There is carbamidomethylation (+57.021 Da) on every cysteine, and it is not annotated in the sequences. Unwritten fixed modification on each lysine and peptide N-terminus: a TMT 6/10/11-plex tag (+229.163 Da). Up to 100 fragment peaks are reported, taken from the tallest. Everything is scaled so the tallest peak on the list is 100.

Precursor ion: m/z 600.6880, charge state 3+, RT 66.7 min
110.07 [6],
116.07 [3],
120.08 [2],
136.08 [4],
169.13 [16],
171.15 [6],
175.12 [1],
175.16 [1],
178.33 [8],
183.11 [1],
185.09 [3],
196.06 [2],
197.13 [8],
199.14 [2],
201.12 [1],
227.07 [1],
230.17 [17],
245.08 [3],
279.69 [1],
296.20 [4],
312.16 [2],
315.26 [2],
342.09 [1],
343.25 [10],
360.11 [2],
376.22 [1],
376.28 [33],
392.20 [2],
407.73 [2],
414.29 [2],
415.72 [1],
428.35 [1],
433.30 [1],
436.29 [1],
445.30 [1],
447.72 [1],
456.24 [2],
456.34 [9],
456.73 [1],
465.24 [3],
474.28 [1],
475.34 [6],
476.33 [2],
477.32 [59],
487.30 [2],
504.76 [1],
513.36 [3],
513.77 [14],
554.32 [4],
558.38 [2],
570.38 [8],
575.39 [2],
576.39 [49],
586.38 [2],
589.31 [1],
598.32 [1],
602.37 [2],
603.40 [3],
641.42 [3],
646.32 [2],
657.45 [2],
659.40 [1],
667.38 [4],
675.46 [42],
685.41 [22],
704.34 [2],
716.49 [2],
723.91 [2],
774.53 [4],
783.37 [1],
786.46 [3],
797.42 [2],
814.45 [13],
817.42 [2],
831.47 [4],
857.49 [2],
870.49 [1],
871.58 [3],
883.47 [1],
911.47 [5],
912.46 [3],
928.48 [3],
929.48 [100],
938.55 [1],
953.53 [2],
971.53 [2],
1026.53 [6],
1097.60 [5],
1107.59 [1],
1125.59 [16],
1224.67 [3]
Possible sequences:
1) LLNDEDPVVVTK, probability 0.99
PTMs: only the fixed ones
Elemental formula: C75[13C]8H140N16[15N]2O25
Theoretical neutral mass: 1799.0446 Da
Mass error: -1.4 ppm
Share of listed intensity explained: 79%
Bonds covered: 11 of 11
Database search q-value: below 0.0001
Protein: Junction plakoglobin (JUP, P14923)
Position in protein: 150-161
Measured neutral mass: 1799.042 Da
Order taken from the database: none
What each peak is:
169.13,PV-28 internal
171.15,VV-28 internal
183.11,VT-18 internal
197.13,PV internal
199.14,VV internal
201.12,VT internal
227.07,DE-18 internal
230.17,cleaved tag
245.08,DE internal
279.69,y3-18^2+
296.20,PVV internal
312.16,DPV internal
315.26,a1
342.09,DED-18 internal
343.25,b1
360.11,DED internal
376.28,y1
428.35,a2
436.29,y6^2+
456.34,b2
477.32,y2
558.38,y3-18
570.38,b3
576.39,y3
657.45,y4-18
675.46,y4
685.41,b4
774.53,y5
786.46,a5
797.42,b5-17
814.45,b5
871.58,y6
911.47,b6-18
912.46,b6-17
929.48,b6
1026.53,b7
1097.60,a8
1107.59,b8-18
1125.59,b8
1224.67,b9

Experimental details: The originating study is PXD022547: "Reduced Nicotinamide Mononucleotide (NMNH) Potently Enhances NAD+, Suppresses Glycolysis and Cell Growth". Organism(s): Homo sapiens. Conditions of this sample: material: cultured cells. Digestion: trypsin. Mass spectrometer Orbitrap Fusion Lumos, fragmentation HCD.